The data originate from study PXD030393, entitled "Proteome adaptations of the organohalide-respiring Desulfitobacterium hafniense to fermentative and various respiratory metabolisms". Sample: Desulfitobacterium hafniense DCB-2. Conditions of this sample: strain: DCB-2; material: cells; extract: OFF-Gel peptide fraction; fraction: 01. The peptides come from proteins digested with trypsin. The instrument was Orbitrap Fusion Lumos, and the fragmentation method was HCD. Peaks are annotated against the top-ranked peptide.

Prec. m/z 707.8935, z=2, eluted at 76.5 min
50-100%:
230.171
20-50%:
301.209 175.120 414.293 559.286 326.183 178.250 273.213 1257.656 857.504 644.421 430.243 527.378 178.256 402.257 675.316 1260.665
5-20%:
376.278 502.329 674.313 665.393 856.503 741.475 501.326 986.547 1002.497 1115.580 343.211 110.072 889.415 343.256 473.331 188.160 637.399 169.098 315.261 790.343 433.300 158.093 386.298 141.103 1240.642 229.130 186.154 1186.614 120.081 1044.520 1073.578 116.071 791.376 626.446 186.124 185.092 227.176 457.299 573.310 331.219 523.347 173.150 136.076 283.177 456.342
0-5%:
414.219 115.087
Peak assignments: intact tag (230.171) | b1 (301.209) | y1 (175.120) | b2 (414.293) | y5 (559.286) | y3-NH3 (326.183) | a1 (273.213) | y4 (430.243) | b3 (527.378) | y6 (674.313) | b6 (856.503) | b5 (741.475) | y3 (343.211) | y1-NH3 (158.093) | a2 (386.298) | y2-NH3 (229.130) | b4 (626.446)
Call: [TMT6plex]-ALLVDDESPAR - very high
Mods: a TMT 6/10/11-plex tag on the N-terminus | Chemical formula: C58[13C]4H104N15[15N]O21 | Error: +4.1 ppm | From protein: Stage 0 sporulation protein A homolog (Dhaf_4408, B8FVL1) | Precursor neutral mass: 1413.772 Da | Order taken from the database: P9-A10